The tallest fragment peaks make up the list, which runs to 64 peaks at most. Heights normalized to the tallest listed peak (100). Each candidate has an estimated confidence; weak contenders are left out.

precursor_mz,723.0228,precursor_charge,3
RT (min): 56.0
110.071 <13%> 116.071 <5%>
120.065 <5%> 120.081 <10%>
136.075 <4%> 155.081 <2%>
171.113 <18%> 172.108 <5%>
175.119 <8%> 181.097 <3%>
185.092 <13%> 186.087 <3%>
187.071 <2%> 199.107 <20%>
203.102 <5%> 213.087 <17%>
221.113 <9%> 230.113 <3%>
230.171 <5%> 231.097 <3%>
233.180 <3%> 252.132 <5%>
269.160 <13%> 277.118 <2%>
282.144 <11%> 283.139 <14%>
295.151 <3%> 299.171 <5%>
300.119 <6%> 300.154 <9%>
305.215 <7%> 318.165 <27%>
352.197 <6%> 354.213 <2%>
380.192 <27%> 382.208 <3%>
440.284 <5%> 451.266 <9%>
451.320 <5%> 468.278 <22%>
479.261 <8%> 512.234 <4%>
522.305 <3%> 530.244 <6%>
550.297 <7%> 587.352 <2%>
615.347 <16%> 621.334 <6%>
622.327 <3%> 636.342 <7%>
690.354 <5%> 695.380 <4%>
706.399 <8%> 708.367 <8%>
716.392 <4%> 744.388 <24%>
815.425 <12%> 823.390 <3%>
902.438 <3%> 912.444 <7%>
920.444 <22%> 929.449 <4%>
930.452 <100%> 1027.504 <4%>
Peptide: [+304.2071]-YFEADPPGQVAASPDPTT (99%)
Monoisotopic mass: 2166.0442 Da | Error: +1.1 ppm | Share of listed intensity explained: 73% | Backbone bonds with an ion: 10 of 17 | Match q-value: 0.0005 | Organism: Homo sapiens
Assigned peaks: 120.065 is y1 | 120.081 is imm. F | 136.075 is imm. Y | 155.081 is int(PG) | 171.113 is int(VA) | 181.097 is int(PT-H2O) | 185.092 is int(SP) | 186.087 is int(GQ) | 187.071 is int(AD) | 199.107 is int(PT) | 203.102 is y2-H2O | 213.087 is int(DP) | 221.113 is y2 | 230.113 is int(AAS) | 252.132 is int(PPG) | 277.118 is int(FE) | 283.139 is int(PGQ) | 299.171 is int(QVA) | 300.119 is int(SPD) | 300.154 is y3-H2O | 305.215 is intact tag | 318.165 is y3 | 380.192 is int(PPGQ) | 382.208 is int(PGQV) | 440.284 is a1 | 468.278 is b1 | 479.261 is int(PPGQV) | 512.234 is y5-H2O | 530.244 is y5 | 550.297 is int(PPGQVA) | 587.352 is a2 | 615.347 is b2 | 716.392 is a3 | 744.388 is b3 | 815.425 is b4 | 912.444 is b5-H2O | 930.452 is b5 | 1027.504 is b6

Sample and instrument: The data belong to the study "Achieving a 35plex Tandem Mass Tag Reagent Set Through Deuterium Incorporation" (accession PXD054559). Source organism: Homo sapiens. The sample: material: cells. The proteins had been digested by trypsin. Fragmentation technique: HCD.